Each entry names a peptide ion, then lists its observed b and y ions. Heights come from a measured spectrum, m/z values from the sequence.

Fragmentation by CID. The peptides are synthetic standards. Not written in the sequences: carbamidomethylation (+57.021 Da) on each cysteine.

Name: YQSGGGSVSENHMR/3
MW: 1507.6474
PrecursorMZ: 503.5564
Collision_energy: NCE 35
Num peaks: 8
292.1292 14 b2
379.1612 1 b3
443.2184 2 y3
493.2041 1 b5
537.2433 2 y10²⁺
565.7540 7 y11²⁺
609.2700 100 y12²⁺
673.2993 2 y13²⁺

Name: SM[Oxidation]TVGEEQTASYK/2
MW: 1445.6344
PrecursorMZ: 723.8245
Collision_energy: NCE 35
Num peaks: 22
235.0747 8 b2
310.1761 4 y2
336.1224 8 b3
397.2082 17 y3
435.1908 12 b4
468.2453 8 y4
569.2930 9 y5
606.7908 7 y11²⁺
621.2549 4 b6
680.3085 4 y12²⁺
697.3515 12 y6
750.2974 3 b7
826.3941 18 y7
878.3560 4 b8
955.4367 9 y8
979.4037 4 b9
1012.4582 100 y9
1050.4408 11 b10
1111.5266 20 y10
1137.4729 3 b11
1212.5742 30 y11
1300.5361 3 b12

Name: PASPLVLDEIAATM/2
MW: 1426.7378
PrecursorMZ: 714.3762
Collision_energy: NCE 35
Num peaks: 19
251.1060 14 y2
256.1292 2 b3
322.1431 8 y3
393.1802 8 y4
466.2660 8 b5
506.2643 8 y5
565.3344 100 b6
635.3069 10 y6
678.4185 71 b7
750.3339 46 y7
793.4454 10 b8
863.4179 40 y8
922.4880 7 b9
962.4863 8 y9
1035.5721 28 b10
1106.6093 29 b11
1172.6232 5 y11
1177.6464 38 b12
1278.6940 5 b13

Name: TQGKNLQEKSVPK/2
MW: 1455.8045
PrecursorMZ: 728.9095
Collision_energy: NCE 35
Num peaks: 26
230.1135 4 b2
244.1656 36 y2
287.1350 2 b3
343.2340 6 y3
344.2054 1 y6²⁺
415.2299 2 b4
430.2660 9 y4
450.2327 1 b8²⁺
529.2729 4 b5
558.3610 16 y5
607.3304 19 b11²⁺
614.3564 27 y11²⁺
642.3569 6 b6
655.8568 7 b12²⁺
678.3857 11 y12²⁺
687.4036 21 y6
770.4155 5 b7
815.4622 4 y7
899.4581 19 b8
928.5462 9 y8
1027.5531 12 b9
1042.5891 18 y9
1114.5851 4 b10
1170.6841 2 y10
1213.6536 100 b11
1227.7056 12 y11

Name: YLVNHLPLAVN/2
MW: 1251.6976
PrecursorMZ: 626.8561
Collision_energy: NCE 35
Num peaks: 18
232.1292 9 y2
277.1547 3 b2
303.1663 3 y3
416.2504 1 y4
475.7766 1 b8²⁺
488.7823 2 y9²⁺
490.2660 1 b4
511.2951 63 b9²⁺
513.3031 11 y5
545.3244 2 y10²⁺
560.8293 100 b10²⁺
740.4090 9 b6
837.4617 1 b7
877.4890 3 y8
950.5458 12 b8
976.5574 4 y9
1021.5829 36 b9
1120.6514 20 b10

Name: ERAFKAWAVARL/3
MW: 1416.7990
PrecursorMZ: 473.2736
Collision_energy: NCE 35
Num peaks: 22
229.6579 9 y4²⁺
286.1510 3 b2
288.2030 3 y2
352.1979 22 b6²⁺
357.1881 4 b3
358.2161 12 y6²⁺
359.2401 22 y3
393.7347 5 y7²⁺
445.2376 30 b7²⁺
458.3085 76 y4
480.7561 4 b8²⁺
504.2565 14 b4
529.3456 100 y5
530.2903 32 b9²⁺
531.3163 5 y9²⁺
566.8349 5 y10²⁺
632.3515 42 b5
643.8594 3 b11²⁺
644.8855 3 y11²⁺
703.3886 20 b6
715.4250 28 y6
786.4621 9 y7

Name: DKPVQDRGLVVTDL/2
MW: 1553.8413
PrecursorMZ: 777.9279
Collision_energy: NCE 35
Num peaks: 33
244.1292 2 b2
247.1288 2 y2
341.1819 2 b3
348.1765 4 y3
436.7636 1 y8²⁺
440.2504 4 b4
447.2449 5 y4
494.2771 2 y9²⁺
505.2749 2 b9²⁺
546.3134 9 y5
554.8091 14 b10²⁺
558.3064 3 y10²⁺
568.3090 4 b5
604.3433 22 b11²⁺
607.8406 4 y11²⁺
654.8671 23 b12²⁺
656.3670 18 y12²⁺
659.3974 8 y6
683.3359 18 b6
712.3806 100 b13²⁺
716.4189 3 y7
720.4145 26 y13²⁺
839.4370 6 b7
872.5200 12 y8
896.4584 7 b8
987.5469 10 y9
1009.5425 12 b9
1108.6110 17 b10
1115.6055 8 y10
1207.6793 11 b11
1214.6740 2 y11
1308.7271 2 b12
1311.7267 32 y12

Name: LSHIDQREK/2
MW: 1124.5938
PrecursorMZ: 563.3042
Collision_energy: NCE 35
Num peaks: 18
201.1234 1 b2
226.1368 3 b4²⁺
276.1554 5 y2
338.1823 28 b3
394.7167 4 y6²⁺
425.7301 4 b7²⁺
432.2565 24 y3
451.2664 9 b4
463.2462 100 y7²⁺
490.2514 16 b8²⁺
506.7621 36 y8²⁺
566.2933 1 b5
675.3420 43 y5
694.3519 3 b6
788.4261 32 y6
850.4530 4 b7
925.4850 4 y7
979.4955 8 b8

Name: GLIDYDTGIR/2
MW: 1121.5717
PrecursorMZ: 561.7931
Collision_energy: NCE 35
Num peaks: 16
171.1128 6 b2
175.1190 5 y1
284.1969 23 b3
288.2030 4 y2
345.2245 17 y3
399.2238 17 b4
446.2722 40 y4
476.7404 100 y8²⁺
533.2824 37 y9²⁺
677.3141 7 b6
724.3624 41 y6
778.3618 7 b7
835.3832 3 b8
839.3893 96 y7
948.4673 11 b9
952.4734 31 y8

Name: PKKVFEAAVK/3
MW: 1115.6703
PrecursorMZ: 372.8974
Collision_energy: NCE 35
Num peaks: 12
147.1128 38 y1
226.1550 12 b2
300.6970 25 b5²⁺
317.2183 25 y3
354.2500 12 b3
365.2183 75 b6²⁺
388.2554 38 y4
436.2554 50 b8²⁺
446.2686 38 y8²⁺
485.7896 100 b9²⁺
510.3160 50 y9²⁺
517.2980 25 y5